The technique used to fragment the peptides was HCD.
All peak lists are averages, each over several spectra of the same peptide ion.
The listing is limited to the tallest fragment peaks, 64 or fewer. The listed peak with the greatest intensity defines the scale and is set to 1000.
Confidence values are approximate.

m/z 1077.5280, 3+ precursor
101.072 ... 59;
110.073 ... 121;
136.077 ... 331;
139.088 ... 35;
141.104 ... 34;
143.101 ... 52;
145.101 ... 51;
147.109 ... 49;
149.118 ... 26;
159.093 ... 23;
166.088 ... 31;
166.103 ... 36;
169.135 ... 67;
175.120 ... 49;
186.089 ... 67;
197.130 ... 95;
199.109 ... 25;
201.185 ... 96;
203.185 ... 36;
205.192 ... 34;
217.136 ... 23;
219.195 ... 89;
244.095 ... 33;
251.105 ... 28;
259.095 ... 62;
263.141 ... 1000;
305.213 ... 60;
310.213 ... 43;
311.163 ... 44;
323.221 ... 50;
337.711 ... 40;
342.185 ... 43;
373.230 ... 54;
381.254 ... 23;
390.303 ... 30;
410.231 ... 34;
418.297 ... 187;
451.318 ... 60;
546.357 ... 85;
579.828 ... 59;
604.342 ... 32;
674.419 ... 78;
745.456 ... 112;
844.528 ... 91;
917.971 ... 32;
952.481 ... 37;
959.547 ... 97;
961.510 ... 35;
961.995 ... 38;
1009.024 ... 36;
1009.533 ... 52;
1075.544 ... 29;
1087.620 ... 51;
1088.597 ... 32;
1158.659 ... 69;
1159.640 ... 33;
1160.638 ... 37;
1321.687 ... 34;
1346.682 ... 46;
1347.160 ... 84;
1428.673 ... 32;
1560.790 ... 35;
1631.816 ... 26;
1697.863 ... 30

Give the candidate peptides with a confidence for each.
1) [iTRAQ8plex]-LQQAVDQAYTQFHSLN[Deamidated]GGQNADYIPF	good

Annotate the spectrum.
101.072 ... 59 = imm Q;
110.073 ... 121 = imm H;
136.077 ... 331 = imm Y;
139.088 ... 35 = ?;
141.104 ... 34 = ?;
143.101 ... 52 = ?;
145.101 ... 51 = ?;
147.109 ... 49 = ?;
149.118 ... 26 = ?;
159.093 ... 23 = ?;
166.088 ... 31 = y1;
166.103 ... 36 = ?;
169.135 ... 67 = ?;
175.120 ... 49 = ?;
186.089 ... 67 = int. GQ;
197.130 ... 95 = ?;
199.109 ... 25 = ?;
201.185 ... 96 = ?;
203.185 ... 36 = ?;
205.192 ... 34 = ?;
217.136 ... 23 = ?;
219.195 ... 89 = ?;
244.095 ... 33 = int. DQ;
251.105 ... 28 = ?;
259.095 ... 62 = ?;
263.141 ... 1000 = y2;
305.213 ... 60 = intact tag;
310.213 ... 43 = ?;
311.163 ... 44 = ?;
323.221 ... 50 = ?;
337.711 ... 40 = ?;
342.185 ... 43 = ?;
373.230 ... 54 = ?;
381.254 ... 23 = ?;
390.303 ... 30 = a1;
410.231 ... 34 = ?;
418.297 ... 187 = b1;
451.318 ... 60 = ?;
546.357 ... 85 = b2;
579.828 ... 59 = ?;
604.342 ... 32 = ?;
674.419 ... 78 = b3;
745.456 ... 112 = b4;
844.528 ... 91 = b5;
917.971 ... 32 = b13++;
952.481 ... 37 = b14-H2O++;
959.547 ... 97 = b6;
961.510 ... 35 = b14++;
961.995 ... 38 = ?;
1009.024 ... 36 = b15-H2O++;
1009.533 ... 52 = b15-NH3++;
1075.544 ... 29 = b16++;
1087.620 ... 51 = b7;
1088.597 ... 32 = ?;
1158.659 ... 69 = b8;
1159.640 ... 33 = ?;
1160.638 ... 37 = ?;
1321.687 ... 34 = b9;
1346.682 ... 46 = b22++;
1347.160 ... 84 = ?;
1428.673 ... 32 = ?;
1560.790 ... 35 = ?;
1631.816 ... 26 = ?;
1697.863 ... 30 = b12

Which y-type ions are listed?
y1 and y2.

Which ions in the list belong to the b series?
b1, b2, b3, b4, b5, b6, b7, b8, b9, b12, b13, b14, b16 and b22.

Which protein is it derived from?
Glutaminase 1 (glsA1, P77454), residues 7 to 32.